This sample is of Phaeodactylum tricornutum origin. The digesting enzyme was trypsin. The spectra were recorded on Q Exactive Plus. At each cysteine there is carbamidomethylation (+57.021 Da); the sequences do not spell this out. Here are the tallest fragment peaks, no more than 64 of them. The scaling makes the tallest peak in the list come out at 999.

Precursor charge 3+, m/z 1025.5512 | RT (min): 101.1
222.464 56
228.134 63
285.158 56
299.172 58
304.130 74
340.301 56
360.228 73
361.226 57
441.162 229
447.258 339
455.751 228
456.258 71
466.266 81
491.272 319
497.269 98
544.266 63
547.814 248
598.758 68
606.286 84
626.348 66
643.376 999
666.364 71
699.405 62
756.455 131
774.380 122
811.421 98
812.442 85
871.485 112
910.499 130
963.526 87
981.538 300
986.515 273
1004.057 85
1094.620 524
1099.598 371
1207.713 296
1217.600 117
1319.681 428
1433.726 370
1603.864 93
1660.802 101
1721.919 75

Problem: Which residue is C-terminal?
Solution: K = lysine.

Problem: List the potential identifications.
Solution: SPLSVAQQVALIYTGINGYLDDLPVSNVK
ID confidence: 0.99

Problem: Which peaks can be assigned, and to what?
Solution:
ion	m/z
y3 +NVK	360.228
y4 +S	447.258
y6 +PV	643.376
y7 +L	756.455
y8 +D	871.485
y9 +D	986.515
y10 +L	1099.598
y12 +GY	1319.681
y13 +N	1433.726
b8	811.421
b9 +V	910.499
b10 +A	981.538
b11 +L	1094.620
b12 +I	1207.713
y6-NH3	626.348
b5-H2O	466.266
b10-H2O	963.526
internal QV	228.134
internal GIN	285.158
internal VAQ	299.172
internal PVSNV	497.269

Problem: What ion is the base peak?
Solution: The signal at m/z 643.376 is annotated y6: the last 6 residues (PVSNVK), charge 1+.

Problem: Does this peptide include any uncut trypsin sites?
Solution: Count: 0.

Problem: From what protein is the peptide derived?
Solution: ATP synthase subunit alpha, chloroplastic (atpA, A0T0F1), residues 427 to 455.